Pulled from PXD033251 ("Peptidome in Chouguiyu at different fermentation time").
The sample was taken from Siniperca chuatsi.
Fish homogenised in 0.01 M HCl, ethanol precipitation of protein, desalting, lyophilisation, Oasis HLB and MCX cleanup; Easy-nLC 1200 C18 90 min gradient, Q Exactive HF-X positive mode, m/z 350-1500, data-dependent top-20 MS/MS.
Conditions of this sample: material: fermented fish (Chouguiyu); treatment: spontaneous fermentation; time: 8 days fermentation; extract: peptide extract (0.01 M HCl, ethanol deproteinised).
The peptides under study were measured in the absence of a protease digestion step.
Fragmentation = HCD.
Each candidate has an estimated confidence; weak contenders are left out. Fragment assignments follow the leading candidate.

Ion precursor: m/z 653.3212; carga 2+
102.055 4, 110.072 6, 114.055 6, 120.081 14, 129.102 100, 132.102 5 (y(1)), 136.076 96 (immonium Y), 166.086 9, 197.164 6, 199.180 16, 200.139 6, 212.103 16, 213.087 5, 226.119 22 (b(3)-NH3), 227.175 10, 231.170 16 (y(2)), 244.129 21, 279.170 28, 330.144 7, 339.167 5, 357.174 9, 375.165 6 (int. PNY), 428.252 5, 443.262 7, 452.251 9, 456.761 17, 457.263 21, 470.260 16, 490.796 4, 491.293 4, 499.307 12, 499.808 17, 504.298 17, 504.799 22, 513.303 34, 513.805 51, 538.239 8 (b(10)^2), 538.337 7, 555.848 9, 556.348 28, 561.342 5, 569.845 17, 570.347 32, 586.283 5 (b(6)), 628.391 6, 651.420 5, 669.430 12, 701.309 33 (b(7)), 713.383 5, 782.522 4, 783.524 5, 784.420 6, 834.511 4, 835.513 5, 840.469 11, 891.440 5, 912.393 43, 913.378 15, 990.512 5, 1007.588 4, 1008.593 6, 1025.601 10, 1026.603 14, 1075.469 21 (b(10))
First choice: KGGDDLDPNYVL, highly likely
Mods: none | Molecular formula: C57H88N14O21 | Error: +2.3 ppm | Bond coverage: 4 of 11 | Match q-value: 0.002 | From protein: creatine kinase (C7ASM1) | Location: 116-127 | Precursor neutral mass: 1304.628 Da | Residues whose order the peaks leave open: K1-L6, P8-Y10